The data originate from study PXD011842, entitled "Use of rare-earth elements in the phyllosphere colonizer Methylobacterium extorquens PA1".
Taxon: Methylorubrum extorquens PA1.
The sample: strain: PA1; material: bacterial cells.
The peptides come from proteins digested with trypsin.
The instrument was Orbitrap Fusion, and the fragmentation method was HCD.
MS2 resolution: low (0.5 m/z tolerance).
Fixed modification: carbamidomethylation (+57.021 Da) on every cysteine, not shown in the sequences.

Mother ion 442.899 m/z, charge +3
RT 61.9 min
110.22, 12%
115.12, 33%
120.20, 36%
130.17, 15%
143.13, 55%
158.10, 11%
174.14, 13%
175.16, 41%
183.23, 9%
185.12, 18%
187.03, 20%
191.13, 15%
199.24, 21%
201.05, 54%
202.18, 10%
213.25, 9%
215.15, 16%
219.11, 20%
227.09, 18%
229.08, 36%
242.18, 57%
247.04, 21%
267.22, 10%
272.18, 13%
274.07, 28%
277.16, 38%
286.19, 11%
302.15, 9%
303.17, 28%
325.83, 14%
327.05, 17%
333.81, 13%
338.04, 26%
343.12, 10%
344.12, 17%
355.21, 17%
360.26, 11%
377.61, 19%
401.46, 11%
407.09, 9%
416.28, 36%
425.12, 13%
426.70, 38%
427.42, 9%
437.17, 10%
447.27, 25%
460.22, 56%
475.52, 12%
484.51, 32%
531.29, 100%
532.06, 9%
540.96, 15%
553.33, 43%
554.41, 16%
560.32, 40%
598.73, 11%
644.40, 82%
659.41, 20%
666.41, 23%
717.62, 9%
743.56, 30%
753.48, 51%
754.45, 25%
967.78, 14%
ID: MDLDVSLHIAGR
Conf.: 0.99
Modified residues: none
Elemental formula: C56H95N17O18S
Intensity explained: 37%
Precursor neutral mass: 1325.675 Da
Explained peaks:
110.22	imm. H
158.10	y(1)-NH3
175.16	y(1)
215.15	y(2)-NH3
219.11	a(2)
229.08	b(2)-H2O
247.04	b(2)
277.16	y(5)++
286.19	y(3)-NH3
303.17	y(3)
333.81	y(6)++
360.26	b(3)
416.28	y(4)
426.70	y(8)++
437.17	precursor-H2O+++
447.27	b(8)-H2O++ or a(4)
484.51	y(9)++
540.96	y(10)++
553.33	y(5)
554.41	y(5) isotope
666.41	y(6)
753.48	y(7)
754.45	y(7) isotope